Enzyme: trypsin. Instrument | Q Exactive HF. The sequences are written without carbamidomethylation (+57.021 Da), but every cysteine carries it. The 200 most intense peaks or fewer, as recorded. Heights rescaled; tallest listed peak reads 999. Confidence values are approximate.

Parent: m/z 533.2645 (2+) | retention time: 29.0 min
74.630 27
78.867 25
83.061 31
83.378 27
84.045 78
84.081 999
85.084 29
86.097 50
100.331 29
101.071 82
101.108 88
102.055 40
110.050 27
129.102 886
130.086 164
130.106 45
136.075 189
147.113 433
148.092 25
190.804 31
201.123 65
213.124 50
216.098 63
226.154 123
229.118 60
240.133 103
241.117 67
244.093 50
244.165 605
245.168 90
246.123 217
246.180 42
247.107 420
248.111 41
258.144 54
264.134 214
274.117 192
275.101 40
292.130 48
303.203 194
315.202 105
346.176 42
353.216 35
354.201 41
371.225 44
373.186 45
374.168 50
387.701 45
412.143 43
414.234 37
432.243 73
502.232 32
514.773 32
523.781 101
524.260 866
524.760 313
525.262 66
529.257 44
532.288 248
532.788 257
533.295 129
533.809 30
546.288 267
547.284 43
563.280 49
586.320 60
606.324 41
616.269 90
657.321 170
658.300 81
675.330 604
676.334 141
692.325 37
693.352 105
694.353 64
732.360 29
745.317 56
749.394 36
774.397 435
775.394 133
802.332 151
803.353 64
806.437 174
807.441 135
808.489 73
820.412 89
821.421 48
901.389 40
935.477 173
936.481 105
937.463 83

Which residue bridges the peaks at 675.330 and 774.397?
The residue matching the gap of 99.067 is valine (V), residue mass 99.068.

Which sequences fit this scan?
QYVENEGVK
Assignment confidence: 0.99

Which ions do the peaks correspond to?
147.113 = y1, 246.180 = y2, 303.203 = y3, 432.243 = y4, 546.288 = y5, 675.330 = y6, 774.397 = y7, 387.701 = y7++, 937.463 = y8, 292.130 = b2, 129.102 = y1-H2O, 130.086 = y1-NH3, 414.234 = y4-H2O, 529.257 = y5-NH3, 657.321 = y6-H2O, 658.300 = y6-NH3, 274.117 = b2-H2O, 275.101 = b2-NH3, 373.186 = b3-H2O, 374.168 = b3-NH3, 502.232 = b4-H2O, 616.269 = b5-H2O, 745.317 = b6-H2O, 802.332 = b7-H2O, 101.071 = a1, 264.134 = a2, 524.260 = prec-H2O++, 201.123 = int(VE-CO), 216.098 = int(EN-CO), 229.118 = int(VE), 244.093 = int(EN), 84.045 = imm. E-H2O, 84.081 = imm. K-NH3, 101.108 = imm. K, 102.055 = imm. E, 136.075 = imm. Y, 85.084 = imm. K-NH3 iso1, 130.106 = y1-H2O iso1, 524.760 = prec-H2O++ iso1, 525.262 = prec-H2O++ iso2, 676.334 = y6 iso1, 775.394 = y7 iso1
Another precursor seems to contribute: KELSQYAPK [z=2] - 244.165 = y2, 258.144 = b2, 315.202 = y3, 586.320 = b5, 606.324 = y5, 693.352 = y6, 806.437 = y7, 935.477 = y8